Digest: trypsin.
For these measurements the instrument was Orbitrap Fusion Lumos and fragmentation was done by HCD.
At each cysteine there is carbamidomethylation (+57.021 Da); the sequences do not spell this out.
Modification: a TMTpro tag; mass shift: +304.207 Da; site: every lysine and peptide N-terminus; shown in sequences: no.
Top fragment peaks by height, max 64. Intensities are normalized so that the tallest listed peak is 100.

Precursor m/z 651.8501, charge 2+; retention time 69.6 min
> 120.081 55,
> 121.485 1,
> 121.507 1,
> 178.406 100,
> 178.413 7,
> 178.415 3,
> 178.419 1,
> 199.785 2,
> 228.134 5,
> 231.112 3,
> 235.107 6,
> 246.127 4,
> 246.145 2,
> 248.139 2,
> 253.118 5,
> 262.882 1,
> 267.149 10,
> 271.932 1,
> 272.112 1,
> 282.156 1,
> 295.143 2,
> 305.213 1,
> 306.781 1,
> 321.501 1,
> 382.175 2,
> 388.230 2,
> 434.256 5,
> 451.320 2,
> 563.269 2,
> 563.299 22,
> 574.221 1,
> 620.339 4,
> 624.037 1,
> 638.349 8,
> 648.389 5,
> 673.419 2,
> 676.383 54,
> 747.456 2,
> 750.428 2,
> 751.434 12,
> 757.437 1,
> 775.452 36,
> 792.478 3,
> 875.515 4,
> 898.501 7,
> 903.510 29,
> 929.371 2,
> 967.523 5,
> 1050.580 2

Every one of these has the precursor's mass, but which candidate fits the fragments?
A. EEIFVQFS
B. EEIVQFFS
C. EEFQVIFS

B fits best. Compare the matched b and y ions: 5 for A, 7 for B and 4 for C.

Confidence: 99%
Explained peaks: {"Imm-F": 120.081, "b3": 676.383, "b4": 775.452, "b5": 903.510, "b2": 563.299, "int(FF-CO)": 267.149, "y2-H2O": 235.107, "a3": 648.389, "b1": 434.256, "y2": 253.118, "int(VQ)": 228.134, "a5": 875.515, "b6": 1050.580, "y3-H2O": 382.175, "a4": 747.456, "int(FF)": 295.143, "b4-H2O": 757.437, "intact tag": 305.213}